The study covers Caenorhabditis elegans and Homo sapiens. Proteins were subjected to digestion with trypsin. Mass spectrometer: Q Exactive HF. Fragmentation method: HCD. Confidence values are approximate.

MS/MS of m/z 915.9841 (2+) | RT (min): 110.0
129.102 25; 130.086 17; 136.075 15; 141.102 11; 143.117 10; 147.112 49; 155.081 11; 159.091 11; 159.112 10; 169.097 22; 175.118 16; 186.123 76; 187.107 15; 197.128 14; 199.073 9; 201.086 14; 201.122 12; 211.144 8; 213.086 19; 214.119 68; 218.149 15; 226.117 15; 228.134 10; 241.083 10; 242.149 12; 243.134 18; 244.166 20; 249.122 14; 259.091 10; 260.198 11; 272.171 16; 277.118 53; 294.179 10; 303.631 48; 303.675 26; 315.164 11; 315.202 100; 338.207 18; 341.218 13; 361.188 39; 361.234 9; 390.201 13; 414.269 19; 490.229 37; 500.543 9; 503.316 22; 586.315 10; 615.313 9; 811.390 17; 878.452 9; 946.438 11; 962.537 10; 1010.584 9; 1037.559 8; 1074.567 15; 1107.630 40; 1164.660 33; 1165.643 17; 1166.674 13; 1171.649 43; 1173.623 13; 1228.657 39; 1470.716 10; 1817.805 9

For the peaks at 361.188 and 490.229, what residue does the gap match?
The spacing of 129.041 matches glutamate (E), whose residue mass is 129.043.

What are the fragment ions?
y(1) +K 147.112
y(2) +L 260.198
y(5) +AAT 503.316
y(8) +M[Oxidation]LD 878.452
y(10) +PV 1074.567
y(11) +P 1171.649
y(11)^2 586.315
y(12) +G 1228.657
b(2) +NV 214.119
b(3) +F 361.188
b(4) +E 490.229
b(14) 1470.716
y(1)-H2O 129.102
y(1)-NH3 130.086
y(4)-H2O 414.269
y(10)-CH4SO 1010.584
y(12)-CH4SO 1164.660
a(2) 186.123
int PPV 294.179
int FEL 390.201

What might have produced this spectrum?
NVFELGPPVM[Oxidation]LDAATLK 0.99

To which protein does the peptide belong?
Interferon-related developmental regulator 1 (IFRD1, O00458, Homo sapiens), residues 397 to 413.

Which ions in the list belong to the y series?
y1, y2, y5, y8, y10, y11 and y12.

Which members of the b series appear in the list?
b2, b3, b4 and b14.

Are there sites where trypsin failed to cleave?
No missed cleavages.